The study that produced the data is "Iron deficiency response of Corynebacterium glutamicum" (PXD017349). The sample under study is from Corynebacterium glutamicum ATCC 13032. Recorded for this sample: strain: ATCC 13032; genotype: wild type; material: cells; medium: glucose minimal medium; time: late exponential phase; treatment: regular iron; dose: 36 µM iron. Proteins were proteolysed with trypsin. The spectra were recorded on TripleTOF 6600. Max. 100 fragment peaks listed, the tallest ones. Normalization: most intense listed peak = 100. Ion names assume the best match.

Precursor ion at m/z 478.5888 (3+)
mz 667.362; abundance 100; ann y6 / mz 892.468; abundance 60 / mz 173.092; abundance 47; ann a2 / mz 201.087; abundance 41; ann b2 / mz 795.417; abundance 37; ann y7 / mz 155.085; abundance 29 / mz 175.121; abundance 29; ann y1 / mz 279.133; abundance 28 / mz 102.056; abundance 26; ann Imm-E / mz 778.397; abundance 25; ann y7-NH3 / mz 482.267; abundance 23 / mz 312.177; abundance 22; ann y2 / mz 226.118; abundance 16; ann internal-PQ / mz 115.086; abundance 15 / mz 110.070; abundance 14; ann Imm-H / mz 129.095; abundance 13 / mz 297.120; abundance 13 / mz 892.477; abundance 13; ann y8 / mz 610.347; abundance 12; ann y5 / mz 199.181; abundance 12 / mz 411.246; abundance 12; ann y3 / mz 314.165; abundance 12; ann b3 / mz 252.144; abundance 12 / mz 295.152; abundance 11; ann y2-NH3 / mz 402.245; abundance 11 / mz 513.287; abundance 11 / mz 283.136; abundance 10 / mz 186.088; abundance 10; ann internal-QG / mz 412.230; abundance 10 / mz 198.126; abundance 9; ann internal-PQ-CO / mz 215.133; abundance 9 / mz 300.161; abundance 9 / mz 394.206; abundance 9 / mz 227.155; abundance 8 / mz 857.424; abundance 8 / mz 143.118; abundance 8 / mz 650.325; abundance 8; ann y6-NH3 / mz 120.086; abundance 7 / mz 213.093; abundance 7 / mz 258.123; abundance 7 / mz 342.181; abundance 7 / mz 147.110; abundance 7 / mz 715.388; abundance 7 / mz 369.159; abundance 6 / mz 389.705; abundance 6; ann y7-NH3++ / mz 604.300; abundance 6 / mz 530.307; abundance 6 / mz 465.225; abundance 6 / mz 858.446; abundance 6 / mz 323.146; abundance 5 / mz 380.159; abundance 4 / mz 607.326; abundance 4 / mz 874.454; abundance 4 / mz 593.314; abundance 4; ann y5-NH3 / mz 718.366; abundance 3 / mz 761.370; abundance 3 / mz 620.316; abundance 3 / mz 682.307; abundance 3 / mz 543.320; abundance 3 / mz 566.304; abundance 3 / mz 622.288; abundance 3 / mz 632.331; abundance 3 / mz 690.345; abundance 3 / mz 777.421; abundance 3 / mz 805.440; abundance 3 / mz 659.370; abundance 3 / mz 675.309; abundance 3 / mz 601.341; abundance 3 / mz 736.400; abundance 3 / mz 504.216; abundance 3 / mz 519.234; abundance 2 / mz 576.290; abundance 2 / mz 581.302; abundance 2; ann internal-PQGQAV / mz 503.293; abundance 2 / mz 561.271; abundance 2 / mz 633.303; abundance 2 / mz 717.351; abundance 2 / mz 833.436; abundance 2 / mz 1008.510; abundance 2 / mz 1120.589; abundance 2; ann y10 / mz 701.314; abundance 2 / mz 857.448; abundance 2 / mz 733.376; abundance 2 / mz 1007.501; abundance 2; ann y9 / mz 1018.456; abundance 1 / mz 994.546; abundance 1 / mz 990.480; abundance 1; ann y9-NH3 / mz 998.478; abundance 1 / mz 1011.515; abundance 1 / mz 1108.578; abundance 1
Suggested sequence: AEILDPQGQAVHR
Conf.: confident, 99%
Elemental formula: C61H100N20O20
Theoretical neutral mass: 1432.7423 Da
Error: +1.6 ppm
Matched intensity: 50%
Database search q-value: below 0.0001
Taxon: Corynebacterium glutamicum
Residues whose order the peaks leave open: A1-E2, Q9-A10